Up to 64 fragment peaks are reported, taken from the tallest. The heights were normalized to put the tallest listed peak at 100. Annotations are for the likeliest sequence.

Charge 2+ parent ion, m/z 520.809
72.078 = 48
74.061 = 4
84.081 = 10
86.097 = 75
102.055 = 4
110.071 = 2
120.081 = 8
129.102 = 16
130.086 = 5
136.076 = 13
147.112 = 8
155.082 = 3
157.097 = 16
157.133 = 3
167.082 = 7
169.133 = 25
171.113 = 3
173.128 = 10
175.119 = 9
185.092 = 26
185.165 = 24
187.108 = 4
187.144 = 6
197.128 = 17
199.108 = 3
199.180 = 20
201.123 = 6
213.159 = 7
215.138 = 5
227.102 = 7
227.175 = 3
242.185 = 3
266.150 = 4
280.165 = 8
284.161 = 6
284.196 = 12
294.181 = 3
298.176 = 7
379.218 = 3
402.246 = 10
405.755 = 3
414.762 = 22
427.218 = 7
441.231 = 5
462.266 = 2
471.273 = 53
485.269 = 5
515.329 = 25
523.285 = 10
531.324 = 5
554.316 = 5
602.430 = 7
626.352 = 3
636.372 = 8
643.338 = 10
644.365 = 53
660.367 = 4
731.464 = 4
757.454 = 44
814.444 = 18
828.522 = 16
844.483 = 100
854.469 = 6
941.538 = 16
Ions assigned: 86.10 [imm. L/I] | 102.06 [imm. E] | 157.10 [PS-CO internal] | 167.08 [PS-H2O internal] | 169.13 [a2] | 173.13 [SL-CO internal] | 175.12 [y1] | 185.09 [PS internal] | 197.13 [b2] | 201.12 [SL internal] | 266.15 [b3-H2O] | 280.17 [PSL-H2O internal] | 284.16 [b3] | 298.18 [PSL internal] | 402.25 [y3] | 427.22 [PSLE internal] | 462.27 [y8-H2O(2+)] | 471.27 [y8(2+)] | 515.33 [y4] | 644.37 [y5] | 757.45 [y6] | 844.48 [y7] | 941.54 [y8]
Putative IDs:
- VPSLEINLR | almost certain, 99%
PTMs: none
Monoisotopic mass: 1039.6026 Da
Explained intensity: 60%
Backbone bonds with an ion: 7 of 8
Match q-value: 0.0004
Precursor neutral mass: 1039.603 Da

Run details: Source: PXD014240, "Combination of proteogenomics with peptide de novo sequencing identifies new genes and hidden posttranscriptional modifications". The material is from Sordaria macrospora. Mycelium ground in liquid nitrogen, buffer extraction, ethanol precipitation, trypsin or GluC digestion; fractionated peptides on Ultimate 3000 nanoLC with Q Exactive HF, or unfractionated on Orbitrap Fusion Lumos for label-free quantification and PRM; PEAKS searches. Experimental condition: strain: R19027 (wild type); genotype: wild type; genome: PRJNA391581; material: mycelium; time: 7 days; medium: BMM liquid medium; method: trypsin digestion, pH 8. Digestion enzyme: trypsin.